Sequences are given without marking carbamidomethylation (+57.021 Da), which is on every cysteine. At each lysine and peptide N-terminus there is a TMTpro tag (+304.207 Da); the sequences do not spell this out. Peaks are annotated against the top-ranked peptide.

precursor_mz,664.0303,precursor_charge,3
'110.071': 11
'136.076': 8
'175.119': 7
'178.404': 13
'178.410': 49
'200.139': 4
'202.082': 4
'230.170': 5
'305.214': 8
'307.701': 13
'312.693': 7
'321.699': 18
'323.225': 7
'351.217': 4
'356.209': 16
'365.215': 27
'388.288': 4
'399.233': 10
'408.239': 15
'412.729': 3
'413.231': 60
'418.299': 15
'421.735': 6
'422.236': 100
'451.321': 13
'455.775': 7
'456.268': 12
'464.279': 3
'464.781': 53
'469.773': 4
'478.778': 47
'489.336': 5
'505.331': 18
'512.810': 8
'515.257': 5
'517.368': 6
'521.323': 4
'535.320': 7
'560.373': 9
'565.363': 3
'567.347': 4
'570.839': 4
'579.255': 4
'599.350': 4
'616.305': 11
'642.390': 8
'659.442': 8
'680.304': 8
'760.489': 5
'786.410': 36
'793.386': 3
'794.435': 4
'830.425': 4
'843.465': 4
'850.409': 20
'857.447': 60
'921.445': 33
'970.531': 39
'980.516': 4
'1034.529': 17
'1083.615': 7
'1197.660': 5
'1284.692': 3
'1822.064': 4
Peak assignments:
| m/z | ion |
|---|---|
| 110.071 | immonium H |
| 175.119 | y_1 |
| 202.082 | SN internal |
| 305.214 | whole tag |
| 312.693 | b_3-H2O^2+ |
| 321.699 | b_3^2+ |
| 356.209 | b_4-H2O^2+ |
| 365.215 | b_4^2+ |
| 413.231 | b_5-H2O^2+ |
| 418.299 | b_1 |
| 422.236 | b_5^2+ |
| 469.773 | b_6-H2O^2+ |
| 478.778 | b_6^2+ |
| 505.331 | b_2 |
| 515.257 | y_5-CH4SO |
| 535.320 | b_7^2+ |
| 570.839 | b_8^2+ |
| 579.255 | y_5 |
| 599.350 | b_9^2+ |
| 616.305 | y_6-CH4SO |
| 642.390 | b_3 |
| 680.304 | y_6 |
| 786.410 | y_8-CH4SO |
| 793.386 | y_7 |
| 843.465 | b_5 |
| 850.409 | y_8 |
| 857.447 | y_9-CH4SO |
| 921.445 | y_9 |
| 970.531 | y_10-CH4SO |
| 1034.529 | y_10 |
| 1083.615 | y_11-CH4SO |
| 1197.660 | y_12-CH4SO |
| 1284.692 | y_13-CH4SO |
Peptide: ISHSNIIAGITGM(ox)AER 0.99
Elemental formula: C78[13C]7H145N23[15N]2O27S; Calculated monoisotopic mass: 1989.0638 Da; Precursor error: +2.6 ppm; Protein: Fatty acid CoA ligase Acsl3 (ACSL3, O95573); Taxon: Homo sapiens; Observed mass: 1989.069 Da; Specificity: one end was not made by the enzyme; Order not fixed by the main ion series: G12-E15

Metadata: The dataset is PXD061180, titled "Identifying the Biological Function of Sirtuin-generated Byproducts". The material is from Homo sapiens. Conditions of this sample: strain: HCT116; material: cell lysate; extract: soluble fraction after 48-58 °C heat gradient; multiplexed treatments: water control, O-acetyl-ADP-ribose, ADP-ribose, nicotinamide, NAD, AMP (1 mM each). The digest was prepared with trypsin. Peptides were fragmented with HCD and the spectra were recorded on Orbitrap Fusion Lumos.